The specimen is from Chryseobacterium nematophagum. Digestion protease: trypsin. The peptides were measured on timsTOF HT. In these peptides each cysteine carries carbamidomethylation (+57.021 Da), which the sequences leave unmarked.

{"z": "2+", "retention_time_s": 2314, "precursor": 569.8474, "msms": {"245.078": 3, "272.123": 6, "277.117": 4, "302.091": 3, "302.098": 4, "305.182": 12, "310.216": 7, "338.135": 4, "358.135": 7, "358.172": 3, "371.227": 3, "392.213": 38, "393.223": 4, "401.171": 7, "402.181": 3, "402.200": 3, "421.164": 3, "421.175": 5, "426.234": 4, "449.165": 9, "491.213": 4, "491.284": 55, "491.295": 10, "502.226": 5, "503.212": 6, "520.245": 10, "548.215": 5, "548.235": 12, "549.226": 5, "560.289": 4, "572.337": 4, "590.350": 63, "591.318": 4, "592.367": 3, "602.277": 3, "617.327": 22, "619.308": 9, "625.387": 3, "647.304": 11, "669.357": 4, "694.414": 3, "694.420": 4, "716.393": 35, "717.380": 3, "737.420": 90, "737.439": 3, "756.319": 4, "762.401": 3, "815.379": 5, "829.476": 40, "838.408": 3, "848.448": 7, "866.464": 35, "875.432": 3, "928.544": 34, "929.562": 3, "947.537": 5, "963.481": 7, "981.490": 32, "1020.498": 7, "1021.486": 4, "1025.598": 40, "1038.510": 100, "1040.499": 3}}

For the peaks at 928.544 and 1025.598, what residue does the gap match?
Subtraction gives 97.054, which matches the residue mass of proline (P) (97.053).

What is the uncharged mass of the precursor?
1137.680 Da; that is (m/z − 1.00728) times 2.

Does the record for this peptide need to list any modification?
No, none to report.

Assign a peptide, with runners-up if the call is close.
* LPVLVNDQLK [0.99]

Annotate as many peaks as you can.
[(617.327, "y5"), (716.393, "y6"), (829.476, "y7"), (928.544, "y8"), (1025.598, "y9"), (310.216, "b3"), (371.227, "y3-NH3"), (358.135, "int. NDQ")]
Another precursor seems to contribute: VGDEFVVSSAK, charge 2, m/z 569.29; its peaks: b3 272.123, y3 305.182, y4 392.213, y5 491.284, b5 548.235, y6 590.350, b6 647.304, y7 737.420, y8 866.464, y9 981.490, y10 1038.510